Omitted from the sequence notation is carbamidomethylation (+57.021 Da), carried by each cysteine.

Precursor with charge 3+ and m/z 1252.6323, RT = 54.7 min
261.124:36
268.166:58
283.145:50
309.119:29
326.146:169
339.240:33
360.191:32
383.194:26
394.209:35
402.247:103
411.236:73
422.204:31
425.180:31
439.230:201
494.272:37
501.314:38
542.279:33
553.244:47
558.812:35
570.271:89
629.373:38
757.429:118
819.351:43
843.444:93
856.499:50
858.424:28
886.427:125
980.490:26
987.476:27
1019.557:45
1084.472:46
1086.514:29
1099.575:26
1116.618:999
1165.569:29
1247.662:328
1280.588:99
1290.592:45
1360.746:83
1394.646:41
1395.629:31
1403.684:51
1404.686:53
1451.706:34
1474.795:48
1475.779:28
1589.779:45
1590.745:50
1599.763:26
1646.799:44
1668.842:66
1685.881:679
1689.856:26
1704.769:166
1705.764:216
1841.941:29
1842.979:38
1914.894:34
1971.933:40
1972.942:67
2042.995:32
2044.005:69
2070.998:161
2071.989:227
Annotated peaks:
402.247: y4
501.314: y5
629.373: y6
757.429: y7
856.499: y8
1019.557: y9
1116.618: y10
558.812: y10++
1247.662: y11
1360.746: y12
1474.795: y13
1685.881: y15
843.444: y15++
425.180: b3
886.427: b8
1290.592: b12
1403.684: b13
1704.769: b16
1914.894: b18
1971.933: b19
2070.998: b20
1099.575: y10-NH3
1668.842: y15-NH3
283.145: a2
858.424: a8
2042.995: a20
261.124: PY internal
268.166: PLG internal
326.146: PNN internal
360.191: PYV internal
383.194: DPLG internal
439.230: PNNL internal
570.271: PNNLM internal
1404.686: b13 13C
1705.764: b16 13C
1972.942: b19 13C
2044.005: a20 13C
2071.989: b20 13C
Sequence: YFNPVGAHPSGYIGEDPLGVPNNLMPYVQQVAVGR [strong]
PTMs: none | Molecular formula: C171H255N45O49S | Precursor error: +4.9 ppm | Cleavages seen: 18 of 34 | Observed mass: 3754.875 Da | Order not fixed by the main ion series: Y1-N3, P4-H8, P9-Y12, G14-D16, P17-L18, P21-N22, A32-R35

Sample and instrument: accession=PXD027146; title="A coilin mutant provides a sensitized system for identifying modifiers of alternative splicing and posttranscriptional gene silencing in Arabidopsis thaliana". The material is from Arabidopsis thaliana. Digest: trypsin. Recorded with HCD fragmentation (instrument: Q Exactive).